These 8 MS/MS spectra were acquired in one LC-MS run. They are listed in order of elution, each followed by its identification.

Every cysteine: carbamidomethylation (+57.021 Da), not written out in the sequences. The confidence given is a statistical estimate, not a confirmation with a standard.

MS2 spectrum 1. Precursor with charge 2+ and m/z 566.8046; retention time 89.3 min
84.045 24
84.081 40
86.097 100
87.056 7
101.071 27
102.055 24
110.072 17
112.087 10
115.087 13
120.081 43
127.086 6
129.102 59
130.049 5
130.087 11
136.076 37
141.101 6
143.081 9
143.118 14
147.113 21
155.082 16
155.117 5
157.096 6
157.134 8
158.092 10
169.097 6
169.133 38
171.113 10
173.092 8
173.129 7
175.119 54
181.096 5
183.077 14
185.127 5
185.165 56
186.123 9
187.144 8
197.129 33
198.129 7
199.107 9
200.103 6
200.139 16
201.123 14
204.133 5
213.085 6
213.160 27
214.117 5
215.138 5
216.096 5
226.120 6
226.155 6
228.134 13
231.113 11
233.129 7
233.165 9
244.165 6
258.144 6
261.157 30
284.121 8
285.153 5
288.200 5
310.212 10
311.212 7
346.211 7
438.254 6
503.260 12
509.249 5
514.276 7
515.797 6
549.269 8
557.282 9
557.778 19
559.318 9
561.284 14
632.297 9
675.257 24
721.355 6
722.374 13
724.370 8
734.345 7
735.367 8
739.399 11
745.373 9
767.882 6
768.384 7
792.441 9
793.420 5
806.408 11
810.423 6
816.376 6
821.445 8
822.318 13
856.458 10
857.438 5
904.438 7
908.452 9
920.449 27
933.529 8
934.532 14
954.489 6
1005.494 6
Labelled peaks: {"147.11": "y1 +K", "346.21": "y3 +AQ", "735.37": "y6 +M[Oxidation]EL", "806.41": "y7 +A", "920.45": "y8 +N", "213.16": "b2 +VL", "129.10": "y1-18", "130.09": "y1-17", "258.14": "y2-17", "185.17": "a2", "84.05": "Imm-E-18", "84.08": "Imm-K-17", "86.10": "Imm-L/I", "87.06": "Imm-N", "101.07": "Imm-Q", "102.06": "Imm-E"}
ID: VLNAM[Oxidation]ELAQK
Estimated probability: 98%
Also possible: none found
Modified residues: oxidation on M5
Observed mass: 1131.595 Da

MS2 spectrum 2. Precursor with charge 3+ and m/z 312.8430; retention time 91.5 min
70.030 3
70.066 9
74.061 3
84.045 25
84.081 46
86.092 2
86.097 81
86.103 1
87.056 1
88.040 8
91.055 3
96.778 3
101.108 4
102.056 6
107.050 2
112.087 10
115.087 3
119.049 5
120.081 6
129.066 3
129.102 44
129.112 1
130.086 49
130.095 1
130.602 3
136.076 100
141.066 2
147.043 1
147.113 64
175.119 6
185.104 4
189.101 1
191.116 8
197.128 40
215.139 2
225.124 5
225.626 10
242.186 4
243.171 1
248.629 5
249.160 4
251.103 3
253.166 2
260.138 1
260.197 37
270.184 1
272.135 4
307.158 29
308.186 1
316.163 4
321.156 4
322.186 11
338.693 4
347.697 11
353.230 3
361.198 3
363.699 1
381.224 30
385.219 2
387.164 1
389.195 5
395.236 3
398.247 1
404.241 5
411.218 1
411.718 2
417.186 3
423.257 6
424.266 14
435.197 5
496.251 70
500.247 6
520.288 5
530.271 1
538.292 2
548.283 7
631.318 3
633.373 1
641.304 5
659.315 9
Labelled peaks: {"147.11": "y1 +K", "74.06": "y1^2", "260.20": "y2 +L", "130.60": "y2^2", "423.26": "y3 +Y", "538.29": "y4 +D", "347.70": "y5^2 +R", "404.24": "y6^2 +L", "129.10": "y1-18", "130.09": "y1-17", "242.19": "y2-18", "243.17": "y2-17", "338.69": "y5-18^2", "395.24": "y6-18^2", "225.12": "b2-18", "381.22": "b3-18", "191.12": "b3-18^2", "496.25": "b4-18", "248.63": "b4-18^2", "659.32": "b5-18", "102.06": "a1", "215.14": "a2", "272.14": "internal RD", "385.22": "internal LRD", "435.20": "internal RDY", "548.28": "internal LRDY", "84.05": "Imm-E-18", "84.08": "Imm-K-17", "86.10": "Imm-L/I", "88.04": "Imm-D", "101.11": "Imm-K", "112.09": "Imm-R-17", "129.11": "Imm-R", "136.08": "Imm-Y"}
ID: ELRDYLK
Estimated probability: 99%
Also possible: none found
Modified residues: none
Observed mass: 935.507 Da

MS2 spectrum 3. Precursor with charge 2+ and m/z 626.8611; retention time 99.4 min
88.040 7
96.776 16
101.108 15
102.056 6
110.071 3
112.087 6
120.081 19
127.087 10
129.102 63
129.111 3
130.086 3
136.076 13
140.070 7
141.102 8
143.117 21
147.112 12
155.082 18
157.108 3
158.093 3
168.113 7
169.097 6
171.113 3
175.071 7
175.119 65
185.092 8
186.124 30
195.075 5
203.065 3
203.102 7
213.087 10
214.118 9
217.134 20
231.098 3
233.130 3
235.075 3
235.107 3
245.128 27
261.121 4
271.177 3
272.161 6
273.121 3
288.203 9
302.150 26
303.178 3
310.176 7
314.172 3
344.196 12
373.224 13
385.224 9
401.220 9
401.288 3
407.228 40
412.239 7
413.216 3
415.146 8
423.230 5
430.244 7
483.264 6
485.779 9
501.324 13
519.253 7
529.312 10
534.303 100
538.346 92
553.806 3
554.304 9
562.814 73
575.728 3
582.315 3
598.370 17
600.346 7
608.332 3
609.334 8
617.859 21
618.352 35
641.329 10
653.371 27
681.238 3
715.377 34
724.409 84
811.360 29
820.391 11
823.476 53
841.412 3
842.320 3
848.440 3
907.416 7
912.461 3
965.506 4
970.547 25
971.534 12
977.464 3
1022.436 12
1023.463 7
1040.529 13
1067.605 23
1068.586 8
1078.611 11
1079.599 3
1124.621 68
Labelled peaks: {"175.12": "y1 +R", "288.20": "y2 +L", "401.29": "y3 +L", "538.35": "y4 +H", "653.37": "y5 +D", "724.41": "y6 +A", "823.48": "y7 +V", "412.24": "y7^2", "970.55": "y8 +F", "485.78": "y8^2", "1067.61": "y9 +P", "534.30": "y9^2", "1124.62": "y10 +G", "562.81": "y10^2", "186.12": "b2 +KG", "430.24": "b4 +PF", "529.31": "b5 +V", "600.35": "b6 +A", "715.38": "b7 +D", "483.26": "b9^2 +HL", "1078.61": "b10 +L", "157.11": "y1-18", "158.09": "y1-17", "271.18": "y2-17", "553.81": "y10-18^2", "554.30": "y10-17^2", "168.11": "b2-18", "169.10": "b2-17", "413.22": "b4-17", "101.11": "a1", "617.86": "p-18^2", "618.35": "p-17^2", "127.09": "internal GP-28", "143.12": "internal VA-28", "155.08": "internal GP", "171.11": "internal VA", "217.13": "internal PF-28", "245.13": "internal PF", "302.15": "internal GPF", "344.20": "internal PFV", "401.22": "internal GPFV", "88.04": "Imm-D", "110.07": "Imm-H", "112.09": "Imm-R-17", "120.08": "Imm-F"}
ID: KGPFVADHLLR
Estimated probability: 99%
Also possible: none found
Modified residues: none
Observed mass: 1251.708 Da

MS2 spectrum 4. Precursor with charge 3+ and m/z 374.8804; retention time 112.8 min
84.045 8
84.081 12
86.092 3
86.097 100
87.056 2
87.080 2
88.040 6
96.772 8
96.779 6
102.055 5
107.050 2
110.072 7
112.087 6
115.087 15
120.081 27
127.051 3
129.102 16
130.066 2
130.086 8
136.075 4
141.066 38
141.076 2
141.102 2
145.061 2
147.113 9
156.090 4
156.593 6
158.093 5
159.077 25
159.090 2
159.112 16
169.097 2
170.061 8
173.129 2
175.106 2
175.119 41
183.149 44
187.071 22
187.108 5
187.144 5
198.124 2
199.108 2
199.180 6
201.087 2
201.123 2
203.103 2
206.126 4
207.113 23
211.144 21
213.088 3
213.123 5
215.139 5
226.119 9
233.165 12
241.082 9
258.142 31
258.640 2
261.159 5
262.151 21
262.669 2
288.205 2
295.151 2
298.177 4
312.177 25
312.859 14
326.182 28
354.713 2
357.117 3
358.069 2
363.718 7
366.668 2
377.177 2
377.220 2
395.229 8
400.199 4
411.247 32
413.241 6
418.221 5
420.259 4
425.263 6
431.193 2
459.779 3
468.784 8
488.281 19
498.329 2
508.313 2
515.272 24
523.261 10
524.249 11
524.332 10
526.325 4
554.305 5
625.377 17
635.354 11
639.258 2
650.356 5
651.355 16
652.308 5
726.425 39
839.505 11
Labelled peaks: {"175.12": "y1 +R", "312.18": "y2 +H", "156.59": "y2^2", "411.25": "y3 +V", "206.13": "y3^2", "524.33": "y4 +I", "262.67": "y4^2", "625.38": "y5 +T", "726.43": "y6 +T", "363.72": "y6^2", "839.51": "y7 +L", "420.26": "y7^2", "468.78": "y8^2 +P", "312.86": "y8^3", "187.07": "b2 +AD", "158.09": "y1-17", "295.15": "y2-17", "354.71": "y6-18^2", "459.78": "y8-18^2", "159.08": "a2", "413.24": "internal PLTT", "526.33": "internal PLTTI", "86.10": "Imm-L/I", "88.04": "Imm-D", "110.07": "Imm-H", "112.09": "Imm-R-17"}
ID: ADPLTTIVHR
Estimated probability: 99%
Also possible: none found
Modified residues: none
Observed mass: 1121.619 Da

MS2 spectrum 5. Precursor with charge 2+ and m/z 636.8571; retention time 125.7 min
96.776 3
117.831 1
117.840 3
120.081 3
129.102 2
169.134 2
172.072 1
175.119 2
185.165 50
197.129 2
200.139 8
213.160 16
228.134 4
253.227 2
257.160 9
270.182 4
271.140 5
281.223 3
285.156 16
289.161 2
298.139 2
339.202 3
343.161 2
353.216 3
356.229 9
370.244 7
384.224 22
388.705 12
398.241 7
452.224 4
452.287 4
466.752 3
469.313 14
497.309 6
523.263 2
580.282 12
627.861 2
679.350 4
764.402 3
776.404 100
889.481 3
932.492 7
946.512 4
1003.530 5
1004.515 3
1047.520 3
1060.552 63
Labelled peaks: {"175.12": "y1 +R", "289.16": "y3 +GG", "452.22": "y4 +Y", "523.26": "y5 +A", "580.28": "y6 +G", "679.35": "y7 +V", "776.40": "y8 +P", "388.71": "y8^2", "889.48": "y9 +L", "946.51": "y10 +G", "1003.53": "y11 +G", "1060.55": "y12 +G", "213.16": "b2 +VI", "270.18": "b3 +G", "384.22": "b5 +GG", "497.31": "b6 +L", "185.17": "a2", "356.23": "a5", "469.31": "a6", "169.13": "internal PV-28", "172.07": "internal GGG", "197.13": "internal PV", "228.13": "internal IGG", "285.16": "internal IGGG"}
ID: VIGGGLPVGAYGGR
Estimated probability: 99%
Also possible: none found
Modified residues: none
Observed mass: 1271.700 Da

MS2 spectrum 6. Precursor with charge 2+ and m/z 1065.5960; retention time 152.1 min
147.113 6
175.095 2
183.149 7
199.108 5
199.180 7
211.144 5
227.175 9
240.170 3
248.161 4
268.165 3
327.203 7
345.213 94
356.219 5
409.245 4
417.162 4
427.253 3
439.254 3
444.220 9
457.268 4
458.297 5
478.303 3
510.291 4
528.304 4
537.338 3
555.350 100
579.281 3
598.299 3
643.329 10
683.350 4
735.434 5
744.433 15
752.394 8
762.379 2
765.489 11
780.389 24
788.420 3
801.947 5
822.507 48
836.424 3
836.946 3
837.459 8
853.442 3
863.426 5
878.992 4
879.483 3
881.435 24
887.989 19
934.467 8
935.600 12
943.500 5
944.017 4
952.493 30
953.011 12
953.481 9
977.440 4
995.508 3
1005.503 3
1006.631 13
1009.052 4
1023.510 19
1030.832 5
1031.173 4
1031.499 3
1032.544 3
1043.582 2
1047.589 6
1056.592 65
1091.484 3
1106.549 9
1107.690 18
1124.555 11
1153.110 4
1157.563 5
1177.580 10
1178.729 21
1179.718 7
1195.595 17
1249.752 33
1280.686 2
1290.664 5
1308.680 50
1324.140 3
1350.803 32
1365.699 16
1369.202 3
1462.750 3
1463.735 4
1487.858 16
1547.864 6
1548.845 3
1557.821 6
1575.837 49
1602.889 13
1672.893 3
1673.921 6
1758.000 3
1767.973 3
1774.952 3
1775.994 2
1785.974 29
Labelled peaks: {"147.11": "y1 +K", "248.16": "y2 +T", "345.21": "y3 +P", "458.30": "y4 +L", "555.35": "y5 +P", "765.49": "y7 +PI", "822.51": "y8 +G", "935.60": "y9 +I", "1006.63": "y10 +A", "1249.75": "y13 +AAT", "1350.80": "y14 +T", "1487.86": "y15 +H", "744.43": "y15^2", "1602.89": "y16 +D", "801.95": "y16^2", "1673.92": "y17 +A", "837.46": "y17^2", "887.99": "y18^2 +T", "1009.05": "y20^2 +IE", "227.18": "b2 +II", "356.22": "b3 +E", "457.27": "b4 +T", "528.30": "b5 +A", "643.33": "b6 +D", "780.39": "b7 +H", "881.44": "b8 +T", "1023.51": "b10 +AA", "1124.56": "b11 +T", "1195.60": "b12 +A", "598.30": "b12^2", "1308.68": "b13 +I", "1365.70": "b14 +G", "683.35": "b14^2", "1462.75": "b15 +P", "1575.84": "b16 +I", "788.42": "b16^2", "1672.89": "b17 +P", "836.95": "b17^2", "1785.97": "b18 +L", "327.20": "y3-18", "537.34": "y5-18", "735.43": "y15-18^2", "879.48": "y18-17^2", "943.50": "y19-18^2", "439.25": "b4-18", "510.29": "b5-18", "762.38": "b7-18", "863.43": "b8-18", "934.47": "b9-18", "1005.50": "b10-18", "1106.55": "b11-18", "1177.58": "b12-18", "1290.66": "b13-18", "1557.82": "b16-18", "1767.97": "b18-18", "199.18": "a2", "752.39": "a7", "853.44": "a8", "1280.69": "a13", "1056.59": "p-18^2", "183.15": "internal PI-28", "199.11": "internal PT", "211.14": "internal PI", "268.17": "internal IGP", "409.25": "internal PLPT", "417.16": "internal ETAD"}
ID: IIETADHTAATAIGPIPLPTK
Estimated probability: 99%
Also possible: none found
Modified residues: none
Observed mass: 2129.177 Da

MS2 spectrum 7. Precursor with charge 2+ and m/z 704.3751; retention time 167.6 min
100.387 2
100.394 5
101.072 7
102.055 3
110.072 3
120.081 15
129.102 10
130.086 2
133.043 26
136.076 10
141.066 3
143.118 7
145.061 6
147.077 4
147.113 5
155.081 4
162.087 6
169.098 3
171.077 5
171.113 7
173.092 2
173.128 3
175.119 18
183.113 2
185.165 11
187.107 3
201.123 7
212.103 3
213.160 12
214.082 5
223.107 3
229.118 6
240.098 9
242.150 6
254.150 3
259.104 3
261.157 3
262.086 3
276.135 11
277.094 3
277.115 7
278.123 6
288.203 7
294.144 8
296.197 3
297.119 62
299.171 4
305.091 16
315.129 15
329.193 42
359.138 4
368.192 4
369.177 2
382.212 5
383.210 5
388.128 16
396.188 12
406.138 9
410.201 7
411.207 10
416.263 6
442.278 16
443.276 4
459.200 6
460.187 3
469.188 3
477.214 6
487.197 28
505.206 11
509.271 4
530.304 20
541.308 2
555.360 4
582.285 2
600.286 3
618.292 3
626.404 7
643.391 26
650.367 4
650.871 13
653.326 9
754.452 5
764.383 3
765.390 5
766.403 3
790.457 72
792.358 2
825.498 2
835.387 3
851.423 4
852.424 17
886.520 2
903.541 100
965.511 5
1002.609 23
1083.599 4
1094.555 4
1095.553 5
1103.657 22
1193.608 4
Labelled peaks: {"175.12": "y1 +R", "288.20": "y2 +L", "416.26": "y3 +Q", "530.30": "y4 +N", "643.39": "y5 +L", "790.46": "y6 +F", "903.54": "y7 +I", "1002.61": "y8 +V", "1103.66": "y9 +T", "145.06": "b2 +SG", "305.09": "b3 +C", "406.14": "b4 +T", "505.21": "b5 +V", "618.29": "b6 +I", "886.52": "y7-17", "388.13": "b4-18", "487.20": "b5-18", "600.29": "b6-18", "277.09": "a3", "477.21": "a5", "173.13": "internal TV-28", "183.11": "internal TV-18", "185.17": "internal VI-28", "201.12": "internal TV", "213.16": "internal VI", "242.15": "internal QL", "262.09": "internal CT", "101.07": "Imm-Q", "120.08": "Imm-F", "133.04": "Imm-C(cam)"}
ID: SGCTVIFLNQLR
Estimated probability: 99%
Also possible: none found
Modified residues: only the fixed ones
Observed mass: 1406.736 Da

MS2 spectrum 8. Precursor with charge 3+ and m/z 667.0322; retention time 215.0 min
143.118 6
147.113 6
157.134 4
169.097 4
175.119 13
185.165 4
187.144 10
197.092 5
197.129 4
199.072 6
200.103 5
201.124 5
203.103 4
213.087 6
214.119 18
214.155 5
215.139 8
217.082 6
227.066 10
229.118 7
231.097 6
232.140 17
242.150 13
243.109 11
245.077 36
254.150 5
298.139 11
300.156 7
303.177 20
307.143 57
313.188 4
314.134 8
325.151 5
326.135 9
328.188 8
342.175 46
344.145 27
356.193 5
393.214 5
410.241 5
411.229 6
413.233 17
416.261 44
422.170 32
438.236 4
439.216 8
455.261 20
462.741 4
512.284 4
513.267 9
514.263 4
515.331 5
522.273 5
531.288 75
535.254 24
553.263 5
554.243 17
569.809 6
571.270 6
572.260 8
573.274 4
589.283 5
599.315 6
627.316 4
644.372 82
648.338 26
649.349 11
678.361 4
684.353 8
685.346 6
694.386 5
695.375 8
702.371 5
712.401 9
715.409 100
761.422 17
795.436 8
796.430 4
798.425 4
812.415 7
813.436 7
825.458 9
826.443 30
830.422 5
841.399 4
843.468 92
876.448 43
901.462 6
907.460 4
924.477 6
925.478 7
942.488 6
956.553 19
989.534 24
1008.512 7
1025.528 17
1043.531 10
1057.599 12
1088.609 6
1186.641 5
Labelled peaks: {"175.12": "y1 +R", "232.14": "y2 +G", "303.18": "y3 +A", "416.26": "y4 +L", "531.29": "y5 +D", "644.37": "y6 +I", "715.41": "y7 +A", "843.47": "y8 +Q", "956.55": "y9 +L", "1057.60": "y10 +T", "1186.64": "y11 +E", "214.12": "b2 +VN", "342.18": "b3 +Q", "455.26": "b4 +I", "512.28": "b5 +G", "599.32": "b6 +S", "712.40": "b7 +L", "942.49": "b9 +TE", "1043.53": "b10 +T", "514.26": "y5-17", "825.46": "y8-18", "826.44": "y8-17", "413.23": "y8-18^2", "197.09": "b2-17", "325.15": "b3-17", "438.24": "b4-17", "694.39": "b7-18", "695.38": "b7-17", "795.44": "b8-18", "924.48": "b9-18", "1025.53": "b10-18", "187.14": "internal LT-28", "197.13": "internal LT-18", "200.10": "internal QA", "201.12": "internal SL", "203.10": "internal TE-28", "213.09": "internal TE-18", "214.16": "internal QI-28", "215.14": "internal LT", "229.12": "internal ID", "231.10": "internal TE", "242.15": "internal QI", "243.11": "internal NQ", "300.16": "internal AID", "313.19": "internal LQA", "356.19": "internal NQI"}
ID: VNQIGSLTETLQAIDLAGR
Estimated probability: 99%
Also possible: none found
Modified residues: none
Observed mass: 1998.075 Da

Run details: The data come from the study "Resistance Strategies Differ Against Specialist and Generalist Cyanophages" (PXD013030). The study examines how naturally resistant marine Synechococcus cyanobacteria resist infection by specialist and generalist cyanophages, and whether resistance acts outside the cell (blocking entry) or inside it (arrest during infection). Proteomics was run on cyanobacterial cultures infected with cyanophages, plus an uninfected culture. Experimental condition: organism: Synechococcus; treatment: cyanophage infection. The proteins were cleaved with trypsin. Acquisition details: instrument Q Exactive, fragmentation HCD.